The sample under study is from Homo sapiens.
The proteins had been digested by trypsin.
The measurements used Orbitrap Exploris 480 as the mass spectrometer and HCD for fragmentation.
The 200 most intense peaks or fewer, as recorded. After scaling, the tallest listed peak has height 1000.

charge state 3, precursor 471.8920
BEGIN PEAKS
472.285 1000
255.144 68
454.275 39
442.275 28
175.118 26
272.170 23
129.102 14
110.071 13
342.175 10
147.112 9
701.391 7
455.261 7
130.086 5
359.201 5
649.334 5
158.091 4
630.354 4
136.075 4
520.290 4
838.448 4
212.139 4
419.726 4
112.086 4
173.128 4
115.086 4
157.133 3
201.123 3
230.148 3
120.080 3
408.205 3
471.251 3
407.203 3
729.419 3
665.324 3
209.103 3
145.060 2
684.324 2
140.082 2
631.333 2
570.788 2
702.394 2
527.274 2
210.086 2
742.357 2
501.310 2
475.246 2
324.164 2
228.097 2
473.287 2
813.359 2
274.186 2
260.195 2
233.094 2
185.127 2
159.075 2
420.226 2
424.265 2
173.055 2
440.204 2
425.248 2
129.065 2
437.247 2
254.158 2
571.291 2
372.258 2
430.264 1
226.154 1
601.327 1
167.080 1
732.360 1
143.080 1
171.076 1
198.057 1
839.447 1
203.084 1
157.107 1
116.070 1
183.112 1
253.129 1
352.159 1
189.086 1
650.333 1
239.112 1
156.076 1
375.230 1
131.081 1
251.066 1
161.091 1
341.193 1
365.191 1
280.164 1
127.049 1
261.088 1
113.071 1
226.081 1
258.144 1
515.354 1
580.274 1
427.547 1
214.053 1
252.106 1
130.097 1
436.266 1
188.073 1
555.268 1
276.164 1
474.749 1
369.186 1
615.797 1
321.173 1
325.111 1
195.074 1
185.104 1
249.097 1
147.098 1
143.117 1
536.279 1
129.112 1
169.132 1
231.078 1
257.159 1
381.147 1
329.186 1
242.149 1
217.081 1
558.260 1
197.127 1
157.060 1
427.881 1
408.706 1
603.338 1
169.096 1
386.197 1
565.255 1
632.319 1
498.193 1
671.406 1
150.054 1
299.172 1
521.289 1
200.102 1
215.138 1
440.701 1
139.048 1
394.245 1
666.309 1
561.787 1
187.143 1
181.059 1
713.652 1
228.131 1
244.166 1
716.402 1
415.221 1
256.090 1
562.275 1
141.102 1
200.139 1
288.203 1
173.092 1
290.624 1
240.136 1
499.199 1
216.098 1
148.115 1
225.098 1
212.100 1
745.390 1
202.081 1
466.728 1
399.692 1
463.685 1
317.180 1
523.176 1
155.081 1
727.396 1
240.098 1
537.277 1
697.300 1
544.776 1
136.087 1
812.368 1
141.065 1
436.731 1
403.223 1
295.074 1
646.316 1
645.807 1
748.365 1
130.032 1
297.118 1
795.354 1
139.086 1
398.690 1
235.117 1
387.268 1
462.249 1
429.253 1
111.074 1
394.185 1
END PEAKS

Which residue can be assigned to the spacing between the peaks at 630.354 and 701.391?
The residue mass of alanine (A) is 71.037, which matches the gap of 71.037.

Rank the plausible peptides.
DGTSSQHAENLVR (confidence 0.99)

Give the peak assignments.
y1 (175.118); H immonium (110.071); y6 (701.391); y1-17 (158.091); y5 (630.354); y7 (838.448); y7^2+ (419.726); R-17 immonium (112.086); a2 (145.060); y10^2+ (570.788); y6 isotope (702.394); y9^2+ (527.274); y4 (501.310); y8-17^2+ (475.246); y2 (274.186); y7^2+ isotope (420.226); b2 (173.055); y10^2+ isotope (571.291); y7 isotope (839.447); y1-18 (157.107); y8-18^2+ (474.749); R immonium (129.112); y2-17 (257.159); y10-18^2+ (561.787); b3-18 (256.090); y10-17^2+ (562.275); y3 (387.268); H immonium isotope (111.074)

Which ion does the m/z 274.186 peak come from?
The ion y2 accounts for m/z 274.186: the last 2 residues (VR), charge 1+.

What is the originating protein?
Cytoplasmic dynein 2 intermediate chain 1 (DYNC2I1, Q8WVS4), residues 307 to 319.

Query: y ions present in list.
y1, y2, y3, y4, y5, y6, y7, y9 and y10.